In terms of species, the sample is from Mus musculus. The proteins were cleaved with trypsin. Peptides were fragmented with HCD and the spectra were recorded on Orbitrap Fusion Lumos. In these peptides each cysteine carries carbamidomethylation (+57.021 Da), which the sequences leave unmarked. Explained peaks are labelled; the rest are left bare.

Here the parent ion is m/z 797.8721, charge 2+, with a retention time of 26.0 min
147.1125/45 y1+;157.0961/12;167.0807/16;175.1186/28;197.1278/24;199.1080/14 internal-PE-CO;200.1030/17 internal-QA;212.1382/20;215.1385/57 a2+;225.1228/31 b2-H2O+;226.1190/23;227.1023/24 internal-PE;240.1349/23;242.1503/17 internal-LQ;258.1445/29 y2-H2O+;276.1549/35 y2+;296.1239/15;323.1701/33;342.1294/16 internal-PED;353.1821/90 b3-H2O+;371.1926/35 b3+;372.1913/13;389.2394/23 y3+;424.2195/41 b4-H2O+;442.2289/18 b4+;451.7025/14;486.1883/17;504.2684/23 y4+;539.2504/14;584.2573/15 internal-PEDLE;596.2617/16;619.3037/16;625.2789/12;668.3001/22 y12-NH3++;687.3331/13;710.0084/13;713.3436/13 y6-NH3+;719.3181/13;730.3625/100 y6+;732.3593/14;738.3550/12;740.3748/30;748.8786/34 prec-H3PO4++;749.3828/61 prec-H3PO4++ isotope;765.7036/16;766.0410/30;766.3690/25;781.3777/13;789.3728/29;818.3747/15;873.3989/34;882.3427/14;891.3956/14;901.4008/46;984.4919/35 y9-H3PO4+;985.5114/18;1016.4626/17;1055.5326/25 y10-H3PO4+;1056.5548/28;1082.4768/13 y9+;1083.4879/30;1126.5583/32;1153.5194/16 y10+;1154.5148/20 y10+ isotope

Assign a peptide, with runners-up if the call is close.
1. ELQAAGKS(ph)PEDLEK, high, 99%

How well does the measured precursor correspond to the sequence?
The expected m/z is 797.8716, making the error +0.6 ppm.

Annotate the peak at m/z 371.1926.
m/z 371.1926, ion b3+, the first 3 residues (ELQ), charge 1+.

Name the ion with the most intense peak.
What appears at m/z 730.3625 is y6+, namely the last 6 residues (PEDLEK), charge 1+.

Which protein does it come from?
Glucose-6-phosphate isomerase (Gpi, P06745), residues 448 to 461; the same sequence is also encoded elsewhere (other genes: 1).